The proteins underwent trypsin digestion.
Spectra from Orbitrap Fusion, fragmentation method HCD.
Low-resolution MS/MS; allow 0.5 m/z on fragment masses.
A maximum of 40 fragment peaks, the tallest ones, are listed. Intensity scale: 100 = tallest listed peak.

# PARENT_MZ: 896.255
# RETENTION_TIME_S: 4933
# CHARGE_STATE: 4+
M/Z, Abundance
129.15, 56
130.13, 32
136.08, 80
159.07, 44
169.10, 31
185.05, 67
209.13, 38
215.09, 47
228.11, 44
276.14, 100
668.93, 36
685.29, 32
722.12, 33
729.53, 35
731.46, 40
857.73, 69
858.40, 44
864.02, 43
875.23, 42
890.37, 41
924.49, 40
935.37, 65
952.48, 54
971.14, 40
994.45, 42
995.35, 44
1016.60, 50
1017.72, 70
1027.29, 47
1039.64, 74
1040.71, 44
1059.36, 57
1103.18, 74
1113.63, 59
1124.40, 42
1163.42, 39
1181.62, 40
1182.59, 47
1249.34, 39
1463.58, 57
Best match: GDTAGTGGKPATLSTGAVVKVPLFVQIGEVIKVDTR
Confidence: good
Other candidates: none found
PTMs: none | Explained intensity: 32% | Bond coverage: 9 of 35 | Precursor neutral mass: 3580.991 Da | Order taken from the database: G1-T6, G7-V19, K20-V21, P22-F24, Q26-I27, E29-V30, I31-D34, T35-R36
Peak annotations: 276.14 = y2, 731.46 = y6, 857.73 = y15++, 875.23 = b28+++, 935.37 = b21++, 971.14 = y17++, 1016.60 = y9, 1027.29 = y30+++, 1103.18 = b34+++, 1113.63 = b24++, 1163.42 = b25++